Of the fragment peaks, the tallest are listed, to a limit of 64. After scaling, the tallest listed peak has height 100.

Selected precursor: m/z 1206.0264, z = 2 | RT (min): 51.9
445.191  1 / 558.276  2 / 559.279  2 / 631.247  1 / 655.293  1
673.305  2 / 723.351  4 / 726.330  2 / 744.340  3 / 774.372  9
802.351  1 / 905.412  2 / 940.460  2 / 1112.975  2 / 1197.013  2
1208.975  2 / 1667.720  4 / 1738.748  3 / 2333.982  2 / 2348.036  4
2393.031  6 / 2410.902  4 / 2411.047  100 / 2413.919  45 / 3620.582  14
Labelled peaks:
m/z 774.37: y8+
m/z 905.41: y9+
m/z 1667.72: y16+
m/z 1738.75: y17+
m/z 1112.98: y21++
m/z 445.19: b4+
m/z 558.28: b5+
m/z 673.31: b6+
m/z 744.34: b7+
m/z 940.46: b9+
m/z 655.29: b6-H2O+
m/z 726.33: b7-H2O+
m/z 1197.01: p-H2O++
m/z 2411.05: p+
Peptide matches:
1) SVEEIDAPVSM(ox)ANM(ox)MPETSAGGR (85%)
2) none of these (15%)
Elemental formula: C96H159N27O39S3
Theoretical neutral mass: 2410.0451 Da
Matched intensity: 61%
Bond coverage: 8 of 22
From protein: Alpha-2-macroglobulin domain-containing protein (GSONMT00060331001, A0A060Z2K7)
Location: 77-99
Precursor neutral mass: 2410.038 Da
Residues whose order the peaks leave open: S1-V2, P8-V9, S10-M14, P16-R23

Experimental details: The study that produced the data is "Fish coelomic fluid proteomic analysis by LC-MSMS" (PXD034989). Enzyme used for proteolysis: trypsin. Spectra were acquired on timsTOF Pro.